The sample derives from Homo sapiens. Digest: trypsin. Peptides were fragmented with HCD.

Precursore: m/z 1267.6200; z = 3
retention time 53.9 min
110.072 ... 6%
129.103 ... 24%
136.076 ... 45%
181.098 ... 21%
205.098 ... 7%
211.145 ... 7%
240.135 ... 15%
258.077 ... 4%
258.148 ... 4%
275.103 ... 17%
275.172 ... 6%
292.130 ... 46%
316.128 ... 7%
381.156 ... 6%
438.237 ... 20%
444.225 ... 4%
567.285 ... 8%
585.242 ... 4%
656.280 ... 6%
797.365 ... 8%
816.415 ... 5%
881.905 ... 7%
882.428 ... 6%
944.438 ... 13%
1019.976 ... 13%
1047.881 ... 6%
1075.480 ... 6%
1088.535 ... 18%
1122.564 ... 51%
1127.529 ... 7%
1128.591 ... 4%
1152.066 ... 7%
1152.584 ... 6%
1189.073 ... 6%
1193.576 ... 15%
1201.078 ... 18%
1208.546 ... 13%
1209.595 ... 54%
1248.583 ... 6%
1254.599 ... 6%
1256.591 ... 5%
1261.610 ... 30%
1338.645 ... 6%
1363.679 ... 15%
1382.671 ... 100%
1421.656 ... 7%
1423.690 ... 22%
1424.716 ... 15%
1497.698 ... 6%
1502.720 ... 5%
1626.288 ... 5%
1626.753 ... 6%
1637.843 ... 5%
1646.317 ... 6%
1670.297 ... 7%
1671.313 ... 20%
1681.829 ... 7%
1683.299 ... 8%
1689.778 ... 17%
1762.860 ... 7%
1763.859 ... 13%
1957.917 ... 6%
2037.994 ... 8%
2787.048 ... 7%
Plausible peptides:
  [Acetyl]-YQKPIIQSEYGAETIAGFHQDPPLMFTEEYQK, probability 0.60
  YQK[Acetyl]PIIQSEYGAETIAGFHQDPPLMFTEEYQK, probability 0.30
Source protein: Beta-glucuronidase (GUSB, P08236) | Protein positions: 532-563 | Organism: Homo sapiens | Measured neutral mass: 3799.838 Da
Fragment matches (first sequence):
110.072 ... 6% = imm. H
129.103 ... 24% = y1-H2O
136.076 ... 45% = imm. Y
181.098 ... 21% = n/a
205.098 ... 7% = internal GF
211.145 ... 7% = internal PI
240.135 ... 15% = n/a
258.077 ... 4% = n/a
258.148 ... 4% = y2-NH3
275.103 ... 17% = n/a
275.172 ... 6% = y2
292.130 ... 46% = internal YQ
316.128 ... 7% = b2-H2O
381.156 ... 6% = n/a
438.237 ... 20% = y3
444.225 ... 4% = b3-H2O
567.285 ... 8% = y4
585.242 ... 4% = n/a
656.280 ... 6% = n/a
797.365 ... 8% = y6
816.415 ... 5% = n/a
881.905 ... 7% = y14++
882.428 ... 6% = n/a
944.438 ... 13% = y7
1019.976 ... 13% = n/a
1047.881 ... 6% = n/a
1075.480 ... 6% = y8
1088.535 ... 18% = b19++
1122.564 ... 51% = n/a
1127.529 ... 7% = n/a
1128.591 ... 4% = n/a
1152.066 ... 7% = n/a
1152.584 ... 6% = b20++
1189.073 ... 6% = n/a
1193.576 ... 15% = n/a
1201.078 ... 18% = b21-H2O++
1208.546 ... 13% = n/a
1209.595 ... 54% = n/a
1248.583 ... 6% = n/a
1254.599 ... 6% = n/a
1256.591 ... 5% = n/a
1261.610 ... 30% = p-H2O+++
1338.645 ... 6% = n/a
1363.679 ... 15% = b24++
1382.671 ... 100% = y11
1421.656 ... 7% = n/a
1423.690 ... 22% = n/a
1424.716 ... 15% = n/a
1497.698 ... 6% = y12
1502.720 ... 5% = b26++
1626.288 ... 5% = n/a
1626.753 ... 6% = n/a
1637.843 ... 5% = n/a
1646.317 ... 6% = n/a
1670.297 ... 7% = y29++
1671.313 ... 20% = n/a
1681.829 ... 7% = n/a
1683.299 ... 8% = n/a
1689.778 ... 17% = n/a
1762.860 ... 7% = n/a
1763.859 ... 13% = b15
1957.917 ... 6% = n/a
2037.994 ... 8% = n/a
2787.048 ... 7% = n/a